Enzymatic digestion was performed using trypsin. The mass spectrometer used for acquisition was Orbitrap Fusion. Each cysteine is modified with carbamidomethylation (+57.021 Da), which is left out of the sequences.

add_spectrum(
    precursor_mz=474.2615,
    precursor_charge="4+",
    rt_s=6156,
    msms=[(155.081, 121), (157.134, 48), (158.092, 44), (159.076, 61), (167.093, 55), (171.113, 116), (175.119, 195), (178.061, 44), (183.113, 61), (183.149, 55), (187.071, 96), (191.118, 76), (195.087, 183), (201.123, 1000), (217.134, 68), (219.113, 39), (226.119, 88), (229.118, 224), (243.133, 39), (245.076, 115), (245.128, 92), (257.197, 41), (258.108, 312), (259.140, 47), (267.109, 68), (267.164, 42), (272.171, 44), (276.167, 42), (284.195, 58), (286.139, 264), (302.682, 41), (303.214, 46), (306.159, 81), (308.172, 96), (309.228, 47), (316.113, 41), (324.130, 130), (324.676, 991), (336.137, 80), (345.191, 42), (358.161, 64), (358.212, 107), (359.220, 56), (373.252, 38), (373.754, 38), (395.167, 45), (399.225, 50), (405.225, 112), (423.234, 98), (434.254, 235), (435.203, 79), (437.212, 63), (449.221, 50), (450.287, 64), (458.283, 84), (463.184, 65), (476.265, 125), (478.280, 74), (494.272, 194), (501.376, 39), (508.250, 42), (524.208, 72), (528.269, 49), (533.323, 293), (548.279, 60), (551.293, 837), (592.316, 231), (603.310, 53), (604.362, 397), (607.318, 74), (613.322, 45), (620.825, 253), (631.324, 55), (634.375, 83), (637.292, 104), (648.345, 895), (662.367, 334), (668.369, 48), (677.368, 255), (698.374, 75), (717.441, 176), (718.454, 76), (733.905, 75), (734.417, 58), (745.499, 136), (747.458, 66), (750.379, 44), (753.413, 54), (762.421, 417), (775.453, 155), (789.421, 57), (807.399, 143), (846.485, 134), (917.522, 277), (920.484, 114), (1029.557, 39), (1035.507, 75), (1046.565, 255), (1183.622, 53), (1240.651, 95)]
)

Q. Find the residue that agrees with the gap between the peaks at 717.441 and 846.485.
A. The distance between the peaks is 129.044, which fits the residue mass of glutamate (E), 129.043.

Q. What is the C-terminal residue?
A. Lysine, K.

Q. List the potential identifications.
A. AADLGLLGHEAELAVMRK
Confidence: confident, 99%

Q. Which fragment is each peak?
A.
303.214 y2 +RK
434.254 y3 +M
533.323 y4 +V
267.164 y4++
604.362 y5 +A
302.682 y5++
717.441 y6 +L
846.485 y7 +E
917.522 y8 +A
1046.565 y9 +E
1183.622 y10 +H
592.316 y10++
1240.651 y11 +G
620.825 y11++
677.368 y12++ +L
733.905 y13++ +L
762.421 y14++ +G
258.108 b3 +AAD
668.369 y12-H2O++
753.413 y14-H2O++
284.195 int. LGL
286.139 int. DLG
308.172 int. LGH
324.130 int. GHE
395.167 int. GHEA
399.225 int. DLGL
437.212 int. LGHE
Likely also present: KVVMFGLPGAFTR/3 at m/z 474.94, with y1 175.119, y2 276.167, y3 423.234, b4 458.283, y4 494.272, y5 551.293, y6 648.345, b6 662.367, b7 775.453